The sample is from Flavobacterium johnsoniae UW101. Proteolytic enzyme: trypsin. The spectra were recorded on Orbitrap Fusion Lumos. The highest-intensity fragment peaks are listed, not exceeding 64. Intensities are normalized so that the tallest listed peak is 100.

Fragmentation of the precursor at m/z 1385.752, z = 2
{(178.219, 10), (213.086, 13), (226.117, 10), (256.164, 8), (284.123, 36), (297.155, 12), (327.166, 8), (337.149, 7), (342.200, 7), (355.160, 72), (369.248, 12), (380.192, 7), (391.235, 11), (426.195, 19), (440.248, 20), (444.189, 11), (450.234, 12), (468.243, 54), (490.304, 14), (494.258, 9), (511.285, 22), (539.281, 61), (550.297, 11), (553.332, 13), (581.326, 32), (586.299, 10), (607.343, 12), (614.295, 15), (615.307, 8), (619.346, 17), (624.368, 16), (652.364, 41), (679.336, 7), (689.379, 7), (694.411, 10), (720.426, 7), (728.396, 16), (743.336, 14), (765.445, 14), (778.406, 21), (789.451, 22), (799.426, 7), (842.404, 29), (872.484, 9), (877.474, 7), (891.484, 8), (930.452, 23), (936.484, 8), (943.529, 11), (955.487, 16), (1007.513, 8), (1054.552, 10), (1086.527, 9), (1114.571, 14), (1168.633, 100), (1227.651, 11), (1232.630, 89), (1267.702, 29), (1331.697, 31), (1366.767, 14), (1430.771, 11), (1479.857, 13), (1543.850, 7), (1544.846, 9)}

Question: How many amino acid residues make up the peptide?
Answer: A total of 26 residues.

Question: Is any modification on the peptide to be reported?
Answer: Yes, it bears oxidation on M19.

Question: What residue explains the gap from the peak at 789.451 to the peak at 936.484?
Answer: The residue mass of methionine (M) with oxidation is 147.035, which matches the gap of 147.033.

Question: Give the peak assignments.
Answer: int. AAI = 256.164; int. APD = 284.123; int. PQA = 297.155; int. DIL = 342.200; int. APDA = 355.160; int. AAIL = 369.248; y3 = 391.235; a5 = 440.248; int. PQAM(ox) = 444.189; b5-H2O = 450.234; b5 = 468.243; y4 = 490.304; a6 = 511.285; b6 = 539.281; int. PDAAIL = 581.326; int. PQAM(ox)GI = 614.295; y5 = 619.346; a7 = 624.368; b7 = 652.364; b8 = 765.445; y7 = 789.451; y8-CH4SO = 872.484; y16-H2O++ = 877.474; y8 = 936.484; y9-CH4SO = 943.529; y9 = 1007.513; b11 = 1114.571; y11-CH4SO = 1168.633; b12 = 1227.651; y11 = 1232.630; y12-CH4SO = 1267.702; y12 = 1331.697; y13-CH4SO = 1366.767; y13 = 1430.771; y14-CH4SO = 1479.857; y14 = 1543.850; y14 isotope = 1544.846

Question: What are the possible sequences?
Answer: IAPDAAILFSDILVVPQAM(ox)GIEVLMK, probability 99%